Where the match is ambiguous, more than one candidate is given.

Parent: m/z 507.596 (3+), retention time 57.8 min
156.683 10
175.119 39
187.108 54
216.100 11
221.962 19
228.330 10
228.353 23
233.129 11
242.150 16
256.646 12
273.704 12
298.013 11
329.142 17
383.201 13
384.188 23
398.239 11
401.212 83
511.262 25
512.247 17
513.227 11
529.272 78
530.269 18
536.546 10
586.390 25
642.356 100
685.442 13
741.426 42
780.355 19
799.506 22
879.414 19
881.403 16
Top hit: MKNMFQVIQPER [90%]
Modifications: none
Elemental formula: C66H109N19O18S2
Calculated mass: 1519.7639 Da
Protein: Ras GTPase-activating protein 3 (Rasa3, Q60790)
Protein positions: 642-653
Measured neutral mass: 1519.766 Da
Order not fixed by the main ion series: M1-Q6, P10-E11
Fragment ions: 642.36 is y5 | 401.21 is y3 | 529.27 is y4 | 741.43 is y6 | 175.12 is y1 | 511.26 is y4-H2O | 384.19 is y3-NH3 | 780.36 is b6 | 879.41 is b7 | 512.25 is y4-NH3 | 242.15 is IQ internal | 383.20 is y3-H2O

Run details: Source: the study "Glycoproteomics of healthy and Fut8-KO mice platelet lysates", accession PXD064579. The sample was sourced from Mus musculus. The study checks by N-glycoproteomics whether knocking out Fut8, the enzyme that adds core fucose, removes core fucosylation from mouse platelet proteins. Platelet lysates from healthy wild-type mice (n = 3) and Fut8 knockout mice (n = 3) were compared. Recorded for this sample: material: platelet lysate; extract: HILIC glycopeptide enrichment of tryptic peptides. Digestion enzyme: trypsin. The peptide ions were fragmented by HCD; the mass spectrometer was Orbitrap Exploris 480.